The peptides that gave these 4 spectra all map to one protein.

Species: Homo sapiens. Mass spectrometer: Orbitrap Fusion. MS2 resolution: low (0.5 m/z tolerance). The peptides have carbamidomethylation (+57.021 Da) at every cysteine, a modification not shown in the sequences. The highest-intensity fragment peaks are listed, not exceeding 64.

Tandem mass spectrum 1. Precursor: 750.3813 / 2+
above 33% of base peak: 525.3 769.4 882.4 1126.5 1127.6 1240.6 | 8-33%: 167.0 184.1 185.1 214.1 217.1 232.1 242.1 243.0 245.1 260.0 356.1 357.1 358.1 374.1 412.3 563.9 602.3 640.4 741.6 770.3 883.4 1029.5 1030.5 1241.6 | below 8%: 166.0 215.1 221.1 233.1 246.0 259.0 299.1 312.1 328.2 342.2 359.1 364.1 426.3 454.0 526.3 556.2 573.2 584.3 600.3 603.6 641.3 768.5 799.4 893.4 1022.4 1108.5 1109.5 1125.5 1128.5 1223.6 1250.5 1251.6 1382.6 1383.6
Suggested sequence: QMNPFIEDILNR[Label:13C(6)15N(4)]
P(correct): 0.99
What each peak is: y1-H2O (167.0), y1 (185.1), a2 (232.1), b2-H2O (242.1), b2 (260.0), y2 (299.1), b3-H2O (356.1), b3-NH3 (357.1), b3 (374.1), y3 (412.3), b4-NH3 (454.0), y4 (525.3), y4 iso1 (526.3), y9^2 (563.9), b5-H2O (600.3), y5 (640.4), y5 iso1 (641.3), precursor-H2O^2 (741.6), y6 (769.4), y6 iso1 (770.3), y7 (882.4), y7 iso1 (883.4), y8 (1029.5), y8 iso1 (1030.5), y9-H2O (1108.5), y9 (1126.5), y9 iso1 (1127.6), y10-NH3 (1223.6), y10 (1240.6), y10 iso1 (1241.6)

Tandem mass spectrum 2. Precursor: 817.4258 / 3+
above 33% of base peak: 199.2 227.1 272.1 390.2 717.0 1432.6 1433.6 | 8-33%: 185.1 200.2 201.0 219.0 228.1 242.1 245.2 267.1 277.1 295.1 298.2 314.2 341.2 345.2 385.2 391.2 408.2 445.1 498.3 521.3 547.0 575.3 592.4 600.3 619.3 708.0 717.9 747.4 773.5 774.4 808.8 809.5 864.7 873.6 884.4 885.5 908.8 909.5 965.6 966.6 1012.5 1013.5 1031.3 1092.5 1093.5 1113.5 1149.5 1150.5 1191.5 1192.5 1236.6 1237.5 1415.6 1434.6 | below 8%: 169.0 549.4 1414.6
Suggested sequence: LLYMLAEALPVSHGAHFSGDVSK[Label:13C(6)15N(2)]
P(correct): 0.99
What each peak is: a2 (199.2), b2 (227.1), y2 (242.1), y3 (341.2), b3 (390.2), b3 iso1 (391.2), b4 (521.3), b10-H2O^2 (549.4), y11^2 (575.3), y6 (600.3), y12^2 (619.3), y14-H2O^2 (708.0), y14^2 (717.0), y7 (747.4), y15^2 (773.5), y16^2 (808.8), y17^2 (873.6), y8 (884.4), y18^2 (908.8), y19^2 (965.6), y10 (1012.5), y10 iso1 (1013.5), y20^2 (1031.3), y11 (1149.5), y11 iso1 (1150.5), y12 (1236.6), y12 iso1 (1237.5), y14-H2O (1414.6), y14-NH3 (1415.6), y14 (1432.6), y14 iso1 (1433.6)

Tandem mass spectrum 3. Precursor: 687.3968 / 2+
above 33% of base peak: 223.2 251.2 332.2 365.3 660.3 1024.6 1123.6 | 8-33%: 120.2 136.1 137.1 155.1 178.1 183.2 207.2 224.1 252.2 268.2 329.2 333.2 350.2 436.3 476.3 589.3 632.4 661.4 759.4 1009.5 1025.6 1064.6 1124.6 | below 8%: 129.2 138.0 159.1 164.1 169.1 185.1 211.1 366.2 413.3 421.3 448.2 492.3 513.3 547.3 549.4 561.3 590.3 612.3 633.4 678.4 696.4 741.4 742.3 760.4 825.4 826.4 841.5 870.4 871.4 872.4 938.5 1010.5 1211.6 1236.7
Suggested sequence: HIVPACFLAPLK[Label:13C(6)15N(2)]
P(correct): 0.99
What each peak is: immonium F (120.2), y1-H2O (137.1), y1 (155.1), a2 (223.2), b2 (251.2), y2 (268.2), b3-H2O (332.2), b3 (350.2), y3 (365.3), y3 iso1 (366.2), y4 (436.3), y5 (549.4), b6-H2O (660.3), b6-H2O iso1 (661.4), y6 (696.4), b7 (825.4), b8 (938.5), b9 (1009.5), b9 iso1 (1010.5), y9 (1024.6), y9 iso1 (1025.6), y10 (1123.6), y10 iso1 (1124.6), y11 (1236.7)

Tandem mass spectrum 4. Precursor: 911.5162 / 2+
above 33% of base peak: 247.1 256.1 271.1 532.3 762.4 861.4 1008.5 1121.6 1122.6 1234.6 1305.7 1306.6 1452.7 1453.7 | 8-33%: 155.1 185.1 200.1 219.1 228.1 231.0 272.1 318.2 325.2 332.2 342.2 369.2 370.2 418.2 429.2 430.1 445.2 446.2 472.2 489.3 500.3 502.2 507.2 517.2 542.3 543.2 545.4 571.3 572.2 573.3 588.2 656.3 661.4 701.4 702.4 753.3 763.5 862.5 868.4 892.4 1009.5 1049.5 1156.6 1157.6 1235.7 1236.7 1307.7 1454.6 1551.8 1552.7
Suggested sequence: AAQVFALLFVTEYLTK[Label:13C(6)15N(2)]
P(correct): 0.99
What each peak is: y1 (155.1), y2 (256.1), b3 (271.1), a4 (342.2), y3 (369.2), b4 (370.2), a5 (489.3), b5-NH3 (500.3), b5 (517.2), y4 (532.3), b6-NH3 (571.3), b6 (588.2), y5 (661.4), b7 (701.4), b7 iso1 (702.4), y6 (762.4), y6 iso1 (763.5), y7 (861.4), y7 iso1 (862.5), y8 (1008.5), y8 iso1 (1009.5), y9 (1121.6), y9 iso1 (1122.6), y10 (1234.6), y10 iso1 (1235.7), y11 (1305.7), y11 iso1 (1306.6), y12 (1452.7), b13 (1453.7), b13 iso1 (1454.6), y13 (1551.8), y13 iso1 (1552.7)

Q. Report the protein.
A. Exportin-T (XPOT, O43592).

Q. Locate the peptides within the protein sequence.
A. AAQVFALLFVTEYLTK (105-120), LLYMLAEALPVSHGAHFSGDVSK (452-474), QMNPFIEDILNR (558-569), HIVPACFLAPLK (872-883).

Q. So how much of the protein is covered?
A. Sequence coverage is 7% (63 of 962 residues).